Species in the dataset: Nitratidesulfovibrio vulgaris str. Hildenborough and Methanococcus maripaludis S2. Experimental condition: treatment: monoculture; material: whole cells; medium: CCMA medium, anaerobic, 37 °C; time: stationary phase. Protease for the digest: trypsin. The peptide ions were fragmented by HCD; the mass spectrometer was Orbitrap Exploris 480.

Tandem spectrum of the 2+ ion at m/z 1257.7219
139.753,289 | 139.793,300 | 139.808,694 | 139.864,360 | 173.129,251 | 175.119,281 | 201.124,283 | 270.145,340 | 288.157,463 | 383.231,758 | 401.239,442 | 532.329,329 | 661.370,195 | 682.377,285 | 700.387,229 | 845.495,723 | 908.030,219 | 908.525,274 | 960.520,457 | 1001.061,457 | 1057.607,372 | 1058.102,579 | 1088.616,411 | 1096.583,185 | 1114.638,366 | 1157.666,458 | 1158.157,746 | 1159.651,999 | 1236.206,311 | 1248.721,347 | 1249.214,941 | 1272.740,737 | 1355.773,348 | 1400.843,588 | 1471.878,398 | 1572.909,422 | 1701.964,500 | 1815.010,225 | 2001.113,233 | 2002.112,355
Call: TVSIIGEIETAKIAKDAIEMLLR - 99%
Backbone bonds with an ion: 17 of 22
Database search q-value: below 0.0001
From protein: K Homology domain-containing protein (MMP0605, Q6LZL9)
Protein positions: 135-157
Taxon: Methanococcus maripaludis
Precursor neutral mass: 2513.429 Da
Marked peaks: 175.119 -> y1, 532.329 -> y4, 661.370 -> y5, 845.495 -> y7, 960.520 -> y8, 1088.616 -> y9, 1159.651 -> y10, 1272.740 -> y11, 1400.843 -> y12, 1471.878 -> y13, 1572.909 -> y14, 1701.964 -> y15, 908.030 -> y16++, 2001.113 -> y18, 1001.061 -> y18++, 1057.607 -> y19++, 1157.666 -> y21++, 201.124 -> b2, 288.157 -> b3, 401.239 -> b4, 700.387 -> b7, 1355.773 -> b13, 270.145 -> b3-H2O, 383.231 -> b4-H2O, 682.377 -> b7-H2O, 1096.583 -> b11-H2O, 173.129 -> a2, 1248.721 -> precursor-H2O++, 1249.214 -> precursor-NH3++, 908.525 -> y16++ 13C, 1058.102 -> y19++ 13C, 2002.112 -> y18 13C